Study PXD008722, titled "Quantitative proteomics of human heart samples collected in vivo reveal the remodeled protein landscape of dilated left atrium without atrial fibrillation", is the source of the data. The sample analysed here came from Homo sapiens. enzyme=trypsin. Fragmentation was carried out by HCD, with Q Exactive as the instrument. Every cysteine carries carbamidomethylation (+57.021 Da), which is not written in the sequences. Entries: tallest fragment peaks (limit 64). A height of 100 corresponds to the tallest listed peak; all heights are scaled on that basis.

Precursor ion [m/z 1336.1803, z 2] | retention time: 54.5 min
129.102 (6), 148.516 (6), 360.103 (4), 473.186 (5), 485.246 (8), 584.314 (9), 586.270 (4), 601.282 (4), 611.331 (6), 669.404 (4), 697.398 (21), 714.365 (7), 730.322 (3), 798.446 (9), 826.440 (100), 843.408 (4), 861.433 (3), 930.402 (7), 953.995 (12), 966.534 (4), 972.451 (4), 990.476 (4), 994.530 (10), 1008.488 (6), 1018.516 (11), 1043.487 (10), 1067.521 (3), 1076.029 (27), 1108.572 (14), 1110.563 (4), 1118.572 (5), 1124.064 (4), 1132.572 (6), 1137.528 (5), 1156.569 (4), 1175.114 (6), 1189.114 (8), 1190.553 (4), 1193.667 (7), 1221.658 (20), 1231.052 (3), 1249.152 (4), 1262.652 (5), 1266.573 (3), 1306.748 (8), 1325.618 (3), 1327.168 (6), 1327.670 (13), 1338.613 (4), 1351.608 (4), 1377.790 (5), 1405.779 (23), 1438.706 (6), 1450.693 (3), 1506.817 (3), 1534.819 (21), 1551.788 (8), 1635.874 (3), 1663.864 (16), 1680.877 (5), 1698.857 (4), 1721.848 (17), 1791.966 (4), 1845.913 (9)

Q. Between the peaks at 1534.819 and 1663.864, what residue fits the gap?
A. The peaks are 129.045 apart, matching glutamate (E) with residue mass 129.043.

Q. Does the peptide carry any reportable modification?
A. None to report.

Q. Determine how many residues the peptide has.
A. 24 residues.

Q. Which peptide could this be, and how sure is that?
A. RAAGEVLEPANLLAEEKDEDLLFE
Reliability: 99%
Other possibilities: -

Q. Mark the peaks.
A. b8 826.440, b20^2 1076.029, b14 1405.779, b7 697.398, b15 1534.819, b12 1221.658, b16 1663.864, b11 1108.572, p-17^2 1327.670, b18^2 953.995, b19^2 1018.516, b10 994.530, a8 798.446, b6 584.314, y16 1845.913, b5 485.246, b22^2 1189.114, a12 1193.667, y8 1008.488, b21^2 1132.572, b12^2 611.331, p-18^2 1327.168, y9 1137.528, b23^2 1262.652, internal DEDL 473.186, a14 1377.790, a7 669.404, b17 1791.966, b21-17^2 1124.064, internal DED 360.103, y8-18 990.476, a10 966.534, y10 1266.573, y12 1450.693, b20-17^2 1067.521, a16 1635.874, a15 1506.817

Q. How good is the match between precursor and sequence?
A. We calculate m/z 1336.1767, so the error is +2.7 ppm.